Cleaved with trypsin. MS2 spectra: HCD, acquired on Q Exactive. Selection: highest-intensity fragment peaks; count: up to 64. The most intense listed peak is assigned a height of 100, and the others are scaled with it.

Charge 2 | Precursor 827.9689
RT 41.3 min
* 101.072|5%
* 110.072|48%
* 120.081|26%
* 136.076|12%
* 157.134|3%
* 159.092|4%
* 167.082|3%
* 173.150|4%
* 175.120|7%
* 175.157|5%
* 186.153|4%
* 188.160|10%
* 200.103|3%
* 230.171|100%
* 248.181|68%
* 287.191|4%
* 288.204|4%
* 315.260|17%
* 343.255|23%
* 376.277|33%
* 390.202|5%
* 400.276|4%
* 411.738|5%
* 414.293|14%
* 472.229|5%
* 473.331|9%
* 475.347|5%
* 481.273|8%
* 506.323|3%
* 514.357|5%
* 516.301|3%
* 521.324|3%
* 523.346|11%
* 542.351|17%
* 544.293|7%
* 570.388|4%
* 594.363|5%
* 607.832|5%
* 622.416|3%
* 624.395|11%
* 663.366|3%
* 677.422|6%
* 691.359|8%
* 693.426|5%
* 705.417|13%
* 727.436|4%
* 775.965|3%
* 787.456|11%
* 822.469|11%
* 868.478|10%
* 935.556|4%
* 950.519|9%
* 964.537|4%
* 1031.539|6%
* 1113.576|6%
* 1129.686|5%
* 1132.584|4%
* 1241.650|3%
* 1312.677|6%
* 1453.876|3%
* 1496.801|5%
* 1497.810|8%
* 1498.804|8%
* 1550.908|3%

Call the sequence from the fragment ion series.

Precursor m/z 827.9689 at 2+ works out to 1653.923 Da neutral mass.

y ions in order from the C-terminus, measured from water plus a proton (19.018):
y1 376.277: +357.259 = K(+229.16)
y2 523.346: +147.069 = F
y3 624.395: +101.049 = T
y4 787.456: +163.061 = Y
y5 950.519: +163.063 = Y
y6 1113.576: +163.057 = Y
y7 1241.650: +128.074 = Q
y8 1312.677: +71.027 = A
Delta (MH+ - last y): 342.25 = L/I with the terminal +229.16

b ladder, read from the N-terminal end, beginning with a proton (1.007):
b1 343.255: +342.248 = L/I with the terminal +229.16
b2 414.293: +71.038 = A
b3 542.351: +128.058 = Q
b4 705.417: +163.066 = Y
b5 868.478: +163.061 = Y
b6 1031.539: +163.061 = Y
b7 1132.584: +101.045 = T
The last b ion falls 504.34 short of MH+ minus water, which corresponds to a gap consistent with F + K(+229.16)

Match: (+229.16)-IAQYYYTFK(+229.16), calculated mass 1653.917 Da. The mass differences alone cannot distinguish L from I.

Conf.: 99%
What each peak is: {"376.28": "y(1)+", "523.35": "y(2)+", "624.40": "y(3)+", "787.46": "y(4)+", "950.52": "y(5)+", "1113.58": "y(6)+", "1241.65": "y(7)+", "1312.68": "y(8)+", "343.26": "b(1)+", "414.29": "b(2)+", "542.35": "b(3)+", "705.42": "b(4)+", "868.48": "b(5)+", "1031.54": "b(6)+", "1132.58": "b(7)+", "506.32": "y(2)-NH3+", "315.26": "a(1)+", "514.36": "a(3)+", "677.42": "a(4)+", "101.07": "Q immonium", "120.08": "F immonium", "136.08": "Y immonium", "230.17": "whole tag"}